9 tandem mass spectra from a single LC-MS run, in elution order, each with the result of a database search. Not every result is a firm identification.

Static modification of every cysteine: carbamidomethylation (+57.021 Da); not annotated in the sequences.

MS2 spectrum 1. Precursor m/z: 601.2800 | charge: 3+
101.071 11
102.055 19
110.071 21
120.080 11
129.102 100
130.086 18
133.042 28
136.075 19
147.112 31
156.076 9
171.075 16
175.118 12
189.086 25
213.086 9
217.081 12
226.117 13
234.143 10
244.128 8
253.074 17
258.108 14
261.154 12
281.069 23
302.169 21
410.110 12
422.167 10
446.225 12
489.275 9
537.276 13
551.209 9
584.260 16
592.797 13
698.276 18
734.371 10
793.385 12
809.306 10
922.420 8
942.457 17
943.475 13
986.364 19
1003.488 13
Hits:
1) KPDENPEQESSASAVGR selected as M+1 (prob. 0.70)
2) something unlisted (prob. 0.30)
Observed mass: 1800.818 Da (M+1 peak)
Assignments:
Imm-E 102.055
b5 584.260
y1 175.118
Imm-Q 101.071
y8 734.371
y5 489.275

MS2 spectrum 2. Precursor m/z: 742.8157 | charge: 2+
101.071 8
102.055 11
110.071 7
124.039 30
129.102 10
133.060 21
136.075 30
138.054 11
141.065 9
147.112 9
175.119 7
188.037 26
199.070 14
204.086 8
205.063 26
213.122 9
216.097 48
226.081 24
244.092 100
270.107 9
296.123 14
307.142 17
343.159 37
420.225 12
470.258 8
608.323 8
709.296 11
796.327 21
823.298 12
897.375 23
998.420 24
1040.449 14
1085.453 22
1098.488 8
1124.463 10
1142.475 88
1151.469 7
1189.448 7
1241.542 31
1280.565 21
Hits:
1) NEVGSTTSCELCK (prob. 0.99)
Molecular formula: C57H97N17O25S2
Mass error: -7.7 ppm
From protein: Prosaposin-like (LOC116306814, A0A6P8IZZ5)
Observed mass: 1483.617 Da
Order not shown by the fragments: N1-E2, C9-E10
Assignments:
b2 244.092
y10 1142.475
a2 216.097
b3 343.159
y11 1241.542
b2-H2O 226.081
y8 998.420
y7 897.375
y9 1085.453
y6 796.327
y2 307.142
y3 420.225
y5 709.296
Imm-E 102.055
y1-H2O 129.102
y10-H2O 1124.463
y1 147.112

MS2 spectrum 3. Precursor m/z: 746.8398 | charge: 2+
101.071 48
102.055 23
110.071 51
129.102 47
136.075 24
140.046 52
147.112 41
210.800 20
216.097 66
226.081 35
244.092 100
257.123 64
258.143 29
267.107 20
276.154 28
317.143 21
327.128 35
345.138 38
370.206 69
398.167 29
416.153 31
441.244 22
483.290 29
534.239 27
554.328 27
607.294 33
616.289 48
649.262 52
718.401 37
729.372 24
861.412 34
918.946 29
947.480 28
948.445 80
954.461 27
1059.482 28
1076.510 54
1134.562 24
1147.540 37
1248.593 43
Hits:
1) YDHEAFLGPDAEK selected as M+1 (prob. 0.99)
Molecular formula: C67H94N16O23
From protein: Reticulocalbin-3 (LOC116294963, A0A6P8HSW0)
Observed mass: 1491.665 Da (M+1 peak)
Order not shown by the fragments: Y1-D2, A5-F6, G8-A11
Assignments:
y10 1076.510
Imm-H 110.071
y6 616.289
y1-H2O 129.102
y1 147.112
y11++ 607.294
b3 416.153
y2-H2O 258.143
y2 276.154
y10-NH3 1059.482
y9 947.480
Imm-Y 136.075
y7 729.372
Imm-E 102.055

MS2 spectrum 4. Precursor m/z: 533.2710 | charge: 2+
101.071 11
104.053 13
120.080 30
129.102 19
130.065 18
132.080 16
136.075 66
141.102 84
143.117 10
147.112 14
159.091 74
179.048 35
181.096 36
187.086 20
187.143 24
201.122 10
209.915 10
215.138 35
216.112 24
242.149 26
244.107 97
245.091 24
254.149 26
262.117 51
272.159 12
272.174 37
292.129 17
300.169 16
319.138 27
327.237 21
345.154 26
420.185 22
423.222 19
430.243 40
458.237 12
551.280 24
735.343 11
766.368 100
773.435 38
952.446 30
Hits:
1) IWSQGAFEK (prob. 0.99)
Molecular formula: C50H72N12O14
Mass error: -1.5 ppm
From protein: 60S ribosomal protein L4-like (LOC116300912, A0A6P8IGA8)
Observed mass: 1064.527 Da
Order not shown by the fragments: S3-Q4, G5-A6, F7-E8
Assignments:
y7 766.368
Imm-W 159.091
a2 272.174
y8 952.446
Imm-F 120.080
y5 551.280
y1-H2O 129.102
y3 423.222
b2 300.169
y1 147.112
Imm-Q 101.071

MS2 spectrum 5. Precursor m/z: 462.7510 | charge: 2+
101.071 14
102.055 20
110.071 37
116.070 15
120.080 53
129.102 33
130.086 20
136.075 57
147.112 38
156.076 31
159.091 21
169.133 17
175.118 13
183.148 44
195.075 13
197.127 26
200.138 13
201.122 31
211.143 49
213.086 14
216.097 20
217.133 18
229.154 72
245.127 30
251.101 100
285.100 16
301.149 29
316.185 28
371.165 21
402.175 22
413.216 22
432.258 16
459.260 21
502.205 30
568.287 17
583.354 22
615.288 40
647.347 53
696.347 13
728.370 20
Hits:
1) VPLIMTGGH (prob. 0.99)
Molecular formula: C41H69N11O11S
Mass error: -2.6 ppm
From protein: 2,3-bisphosphoglycerate-independent phosphoglycerate mutase (LOC116302246, A0A6P8IKM3)
Observed mass: 923.487 Da
Order not shown by the fragments: T6-G8
Assignments:
y6 615.288
Imm-H 110.071
y1 156.076
y5 502.205
b2 197.127
y8++ 413.216
y4 371.165
LIMT internal 459.260
TGG internal 216.097
y7 728.370
a2 169.133

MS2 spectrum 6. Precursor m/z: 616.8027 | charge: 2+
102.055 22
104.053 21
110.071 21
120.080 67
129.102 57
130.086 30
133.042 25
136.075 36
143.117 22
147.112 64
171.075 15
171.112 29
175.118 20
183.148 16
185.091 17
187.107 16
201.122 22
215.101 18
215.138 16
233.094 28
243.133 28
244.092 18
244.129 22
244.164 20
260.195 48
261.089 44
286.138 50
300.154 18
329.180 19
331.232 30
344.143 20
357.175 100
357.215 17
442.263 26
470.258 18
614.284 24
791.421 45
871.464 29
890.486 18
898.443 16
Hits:
1) METPANLMTPK (prob. 0.65)
2) something unlisted (prob. 0.35)
Observed mass: 1231.591 Da
Assignments:
y1 147.112
y1-H2O 129.102
b2 261.089
y1-NH3 130.086
y8 871.464
a2 233.094
Imm-E 102.055
Imm-M 104.053
y2 244.164

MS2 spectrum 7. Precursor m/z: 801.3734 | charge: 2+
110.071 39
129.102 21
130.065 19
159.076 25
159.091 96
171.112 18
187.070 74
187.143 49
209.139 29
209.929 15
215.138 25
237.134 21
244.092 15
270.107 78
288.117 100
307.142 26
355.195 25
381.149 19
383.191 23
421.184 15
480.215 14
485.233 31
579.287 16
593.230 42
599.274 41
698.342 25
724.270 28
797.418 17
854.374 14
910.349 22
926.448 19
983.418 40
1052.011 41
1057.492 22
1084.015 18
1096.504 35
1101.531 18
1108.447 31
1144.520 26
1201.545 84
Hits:
1) GETLGSMEVVNHELS (prob. 0.99)
Molecular formula: C66H108N18O26S
Mass error: -5.0 ppm
From protein: Protein DEK-like (LOC116304107, A0A6P8ITV5)
Observed mass: 1600.732 Da
Order not shown by the fragments: G1-E2, H12-S15
Assignments:
b3 288.117
y11 1201.545
b3-H2O 270.107
b2 187.070
TL-CO internal 187.143
y5 599.274
Imm-H 110.071
y4 485.233
y10 1144.520
y6 698.342
TL internal 215.138
a2 159.076
b4-H2O 383.191
y9 1057.492
y8 926.448
NHE internal 381.149
LG internal 171.112
y7 797.418
VNHE internal 480.215

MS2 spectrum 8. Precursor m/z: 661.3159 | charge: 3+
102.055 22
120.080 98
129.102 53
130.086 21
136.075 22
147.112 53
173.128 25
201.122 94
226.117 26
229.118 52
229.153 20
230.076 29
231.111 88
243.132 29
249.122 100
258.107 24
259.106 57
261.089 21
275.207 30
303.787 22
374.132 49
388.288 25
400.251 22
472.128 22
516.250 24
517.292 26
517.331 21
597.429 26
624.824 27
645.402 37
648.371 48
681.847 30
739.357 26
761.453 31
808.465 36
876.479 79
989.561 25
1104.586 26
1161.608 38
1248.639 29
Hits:
1) EFDLDNSGDIDIMELKK (prob. 0.99)
Molecular formula: C85H136N20O32S
Mass error: -4.6 ppm
From protein: Allograft inflammatory factor 1-like isoform X1 (LOC116296482, A0A6P8I5U8)
Observed mass: 1980.926 Da
Order not shown by the fragments: E1-L4
Assignments:
a2 249.122
Imm-F 120.080
DL-CO internal 201.122
y7 876.479
b2-H2O 259.106
y1 147.112
y1-H2O 129.102
DL internal 229.118
b3-H2O 374.132
y5 648.371
y10 1161.608
y6 761.453
y2 275.207
y12++ 681.847
y11 1248.639
DN internal 230.076
EL internal 243.132
y11++ 624.824
y9 1104.586
y13++ 739.357
y3 388.288
y8 989.561
a1 102.055
y4 517.331
y1-NH3 130.086
ME internal 261.089

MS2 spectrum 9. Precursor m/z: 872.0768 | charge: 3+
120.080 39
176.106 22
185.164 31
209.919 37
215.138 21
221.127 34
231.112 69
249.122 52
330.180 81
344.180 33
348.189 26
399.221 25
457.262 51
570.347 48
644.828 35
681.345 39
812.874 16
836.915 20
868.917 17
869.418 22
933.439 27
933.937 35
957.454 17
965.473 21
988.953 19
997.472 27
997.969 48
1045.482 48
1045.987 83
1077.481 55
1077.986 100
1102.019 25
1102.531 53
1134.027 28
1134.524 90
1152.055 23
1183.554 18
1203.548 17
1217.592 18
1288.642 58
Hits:
1) FTVLCQELM[+15.9949]N[+0.9840]AFVAEGQSSGRPR (prob. 0.45)
2) FTVLCQELMN[+0.9840]AFVAEGQSSGRP[+15.9949]R (prob. 0.10)
3) something unlisted (prob. 0.45)
The peaks do not settle the modification site.
Observed mass: 2613.209 Da
Assignments for the first candidate:
y19++ isotope 1077.986
y19-CH4SO++ isotope 1045.987
y6++ 330.180
b2-H2O 231.112
y19++ 1077.481
b2 249.122
y19-CH4SO++ 1045.482
y18++ isotope 997.969
y13++ 681.345
Imm-F 120.080
y17++ isotope 933.937
a2 221.127
y20++ 1134.027
y18++ 997.472
y17++ 933.439
b3 348.189
y20-CH4SO++ 1102.019
y16++ isotope 869.418
y18-CH4SO++ 965.473
y16-CH4SO++ 836.915
y18-NH3++ 988.953
y21++ 1183.554
y16++ 868.917

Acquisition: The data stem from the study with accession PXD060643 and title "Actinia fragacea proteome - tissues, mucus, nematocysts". The material is from Actinia fragacea. Digest: trypsin. Spectra from Q Exactive HF, fragmentation method HCD.